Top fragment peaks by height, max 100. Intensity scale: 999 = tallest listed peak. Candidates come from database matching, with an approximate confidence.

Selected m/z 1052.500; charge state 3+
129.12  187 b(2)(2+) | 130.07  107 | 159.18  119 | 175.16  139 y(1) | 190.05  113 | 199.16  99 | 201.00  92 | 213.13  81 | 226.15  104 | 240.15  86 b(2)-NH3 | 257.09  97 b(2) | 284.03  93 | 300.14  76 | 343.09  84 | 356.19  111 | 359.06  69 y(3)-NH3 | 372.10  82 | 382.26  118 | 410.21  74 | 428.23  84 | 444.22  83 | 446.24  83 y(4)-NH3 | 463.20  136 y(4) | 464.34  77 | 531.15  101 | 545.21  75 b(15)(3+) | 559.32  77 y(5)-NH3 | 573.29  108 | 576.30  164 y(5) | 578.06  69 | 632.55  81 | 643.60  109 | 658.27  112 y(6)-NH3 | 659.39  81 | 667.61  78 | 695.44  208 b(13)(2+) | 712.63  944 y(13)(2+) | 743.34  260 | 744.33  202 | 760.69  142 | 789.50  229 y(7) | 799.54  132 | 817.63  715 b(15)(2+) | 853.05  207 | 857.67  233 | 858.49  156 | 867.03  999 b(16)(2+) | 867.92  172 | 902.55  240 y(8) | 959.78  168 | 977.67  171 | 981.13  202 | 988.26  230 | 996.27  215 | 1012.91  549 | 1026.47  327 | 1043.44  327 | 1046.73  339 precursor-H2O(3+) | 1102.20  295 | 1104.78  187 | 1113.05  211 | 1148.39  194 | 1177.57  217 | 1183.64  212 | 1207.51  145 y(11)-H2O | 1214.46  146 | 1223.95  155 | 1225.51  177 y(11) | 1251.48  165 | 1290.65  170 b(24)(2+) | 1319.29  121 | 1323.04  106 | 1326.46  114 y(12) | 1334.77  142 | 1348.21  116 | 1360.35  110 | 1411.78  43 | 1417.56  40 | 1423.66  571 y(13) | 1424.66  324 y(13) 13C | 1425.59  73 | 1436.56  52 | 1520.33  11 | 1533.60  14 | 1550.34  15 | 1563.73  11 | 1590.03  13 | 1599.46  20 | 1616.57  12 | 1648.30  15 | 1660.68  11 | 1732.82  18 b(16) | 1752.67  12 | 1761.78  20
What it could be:
1) KKPSTDEQTSSAEEDVPTCGYLNVLSNSR	probable
Monoisotopic mass: 3154.4725 Da | Matched intensity: 43% | Backbone bonds with an ion: 11 of 28 | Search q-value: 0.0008 | Protein: Actin filament-associated protein 1 (Afap1, Q80YS6) | Protein's organism: Mus musculus | Stretches of unproven order: P3-E13, E14-D15, C19-Y21, N23-V24, S26-S28

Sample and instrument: The sample was prepared from Mus musculus. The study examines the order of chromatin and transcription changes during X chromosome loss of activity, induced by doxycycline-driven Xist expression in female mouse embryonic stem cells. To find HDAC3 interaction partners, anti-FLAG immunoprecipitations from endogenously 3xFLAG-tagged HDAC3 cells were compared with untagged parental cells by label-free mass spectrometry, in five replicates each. Recorded for this sample: strain: TX1072 female embryonic stem cell line or derived clone; material: embryonic stem cell nuclear extract; extract: anti-FLAG immunoprecipitation, on-bead digest. Digestion of the proteins employed trypsin. The instrument was Orbitrap Fusion, and the fragmentation method was HCD. The fragment scans are low resolution (about ±0.5 m/z).